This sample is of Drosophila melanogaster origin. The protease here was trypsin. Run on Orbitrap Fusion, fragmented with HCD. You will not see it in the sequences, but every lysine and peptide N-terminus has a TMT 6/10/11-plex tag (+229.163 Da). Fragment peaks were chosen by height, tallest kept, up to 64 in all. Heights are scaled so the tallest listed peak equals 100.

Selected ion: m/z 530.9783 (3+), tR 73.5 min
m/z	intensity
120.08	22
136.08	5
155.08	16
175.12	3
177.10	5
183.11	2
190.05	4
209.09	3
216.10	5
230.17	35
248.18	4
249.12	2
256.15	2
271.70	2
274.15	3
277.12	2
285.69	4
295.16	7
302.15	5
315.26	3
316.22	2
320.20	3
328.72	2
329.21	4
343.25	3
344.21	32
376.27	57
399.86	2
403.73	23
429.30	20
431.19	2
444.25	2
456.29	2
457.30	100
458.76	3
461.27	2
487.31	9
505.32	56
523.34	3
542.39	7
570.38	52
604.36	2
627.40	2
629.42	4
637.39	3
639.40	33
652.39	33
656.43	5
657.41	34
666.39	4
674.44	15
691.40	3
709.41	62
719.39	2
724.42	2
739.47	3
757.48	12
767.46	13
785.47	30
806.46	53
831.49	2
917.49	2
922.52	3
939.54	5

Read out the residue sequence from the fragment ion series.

A neutral mass of 1589.913 Da follows from the precursor at m/z 530.9783 with charge 3+.

y series read C-terminus first; origin at water plus a proton (19.018):
y1 376.27: +357.25 = K(+229.16)
y2 505.32: +129.05 = E
y3 652.39: +147.07 = F
y4 709.41: +57.02 = G
y5 806.46: +97.05 = P
Subtracting the last y ion from MH+: 784.46 = a gap of unknown composition

The b ladder begins at 1.007 (a proton) and is read from the N-terminus:
b1 344.21: +343.20 = N with the terminal +229.16
b2 457.30: +113.09 = L/I
b3 570.38: +113.08 = L/I
b4 657.41: +87.03 = S
b5 785.47: +128.06 = Q
b7 939.54: +154.07 = perhaps G + P (order unknown)
Delta (MH+ - H2O - last b): 633.37 = a gap of unknown composition

Assigned peptide NLLSQPGFEK, theoretical mass 1589.918 Da. The mass differences alone cannot distinguish L from I.

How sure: 99%
Marked peaks: {"376.27": "y1", "505.32": "y2", "652.39": "y3", "709.41": "y4", "806.46": "y5", "403.73": "y5 2+", "344.21": "b1", "457.30": "b2", "570.38": "b3", "657.41": "b4", "785.47": "b5", "939.54": "b7", "487.31": "y2-H2O", "691.40": "y4-H2O", "917.49": "y6-NH3", "458.76": "y6-H2O 2+", "639.40": "b4-H2O", "767.46": "b5-H2O", "922.52": "b7-NH3", "316.22": "a1", "429.30": "a2", "542.39": "a3", "629.42": "a4", "757.48": "a5", "155.08": "internal PG", "216.10": "internal SQ", "249.12": "internal FE-CO", "277.12": "internal FE", "302.15": "internal PGF", "431.19": "internal PGFE", "120.08": "imm F", "230.17": "whole tag"}